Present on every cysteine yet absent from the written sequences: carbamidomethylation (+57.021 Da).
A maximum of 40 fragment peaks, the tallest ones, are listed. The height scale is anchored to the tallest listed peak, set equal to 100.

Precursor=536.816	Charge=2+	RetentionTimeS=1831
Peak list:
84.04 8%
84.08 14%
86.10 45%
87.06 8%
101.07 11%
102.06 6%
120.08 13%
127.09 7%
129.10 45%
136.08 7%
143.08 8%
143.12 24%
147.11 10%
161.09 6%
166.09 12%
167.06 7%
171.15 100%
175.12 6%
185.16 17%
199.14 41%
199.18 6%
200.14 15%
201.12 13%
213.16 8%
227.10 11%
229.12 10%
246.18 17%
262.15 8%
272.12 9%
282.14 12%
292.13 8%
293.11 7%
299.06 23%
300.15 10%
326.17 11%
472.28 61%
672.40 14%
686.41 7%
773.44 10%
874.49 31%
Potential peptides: {"VVTSTIPEVK": "99%"}
Elemental formula: C48H85N11O16 | Monoisotopic mass: 1071.6176 Da | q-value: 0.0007 | Peptide ends: one end was not made by the enzyme | Stretches of unproven order: T5-I6, P7-E8
Fragment ions: 84.04 immonium E-H2O | 84.08 immonium K-NH3 | 86.10 immonium L/I | 102.06 immonium E | 129.10 y_1-H2O | 147.11 y_1 | 171.15 a_2 | 199.14 b_2 | 201.12 int. VT | 227.10 int. PE | 229.12 int. EV | 246.18 y_2 | 326.17 int. PEV | 472.28 y_4 | 686.41 y_6 | 773.44 y_7 | 874.49 y_8

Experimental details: Experimental condition: material: liver. Protease: trypsin. Acquired with HCD fragmentation.